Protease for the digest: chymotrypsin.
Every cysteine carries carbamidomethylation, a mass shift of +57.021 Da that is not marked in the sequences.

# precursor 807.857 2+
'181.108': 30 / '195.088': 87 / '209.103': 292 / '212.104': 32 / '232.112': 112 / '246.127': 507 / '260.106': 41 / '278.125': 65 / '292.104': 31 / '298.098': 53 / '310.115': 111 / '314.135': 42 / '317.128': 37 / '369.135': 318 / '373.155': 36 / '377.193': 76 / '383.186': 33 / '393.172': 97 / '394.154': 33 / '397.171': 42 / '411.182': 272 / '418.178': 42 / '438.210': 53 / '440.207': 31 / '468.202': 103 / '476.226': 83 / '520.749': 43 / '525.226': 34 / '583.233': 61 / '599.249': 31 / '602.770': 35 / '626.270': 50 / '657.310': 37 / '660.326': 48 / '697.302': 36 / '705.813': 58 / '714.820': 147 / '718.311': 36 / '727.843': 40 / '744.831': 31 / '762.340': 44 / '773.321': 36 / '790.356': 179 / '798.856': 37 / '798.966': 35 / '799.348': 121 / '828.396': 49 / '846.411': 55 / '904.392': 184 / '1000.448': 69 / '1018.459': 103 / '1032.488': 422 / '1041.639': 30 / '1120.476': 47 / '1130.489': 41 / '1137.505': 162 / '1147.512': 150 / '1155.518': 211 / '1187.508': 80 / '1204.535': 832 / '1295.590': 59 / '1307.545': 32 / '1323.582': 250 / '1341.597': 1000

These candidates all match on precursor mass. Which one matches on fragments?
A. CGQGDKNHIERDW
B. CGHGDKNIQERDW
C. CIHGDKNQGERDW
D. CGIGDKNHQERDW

C fits best. Matched ions (b and y): 4 for A, 5 for B, 14 for C and 4 for D.

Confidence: almost certain
Peak assignments:
- y11, 1341.597
- y10, 1204.535
- a2, 246.127
- y8, 1032.488
- b3, 411.182
- y11-H2O, 1323.582
- y7, 904.392
- y6, 790.356
- y9, 1147.512
- precursor-NH3(2+), 799.348
- internal HGD, 310.115
- b4, 468.202
- b3-H2O, 393.172
- internal HG, 195.088
- y3, 476.226
- y10-NH3, 1187.508
- b5, 583.233
- b11, 1295.590
- b12(2+), 705.813
- internal HGDK, 438.210
- y9-NH3, 1130.489
- y12(2+), 727.843
- precursor-H2O(2+), 798.856
- y6-NH3, 773.321
- b12-NH3(2+), 697.302
- y10(2+), 602.770
- a3, 383.186
- a4, 440.207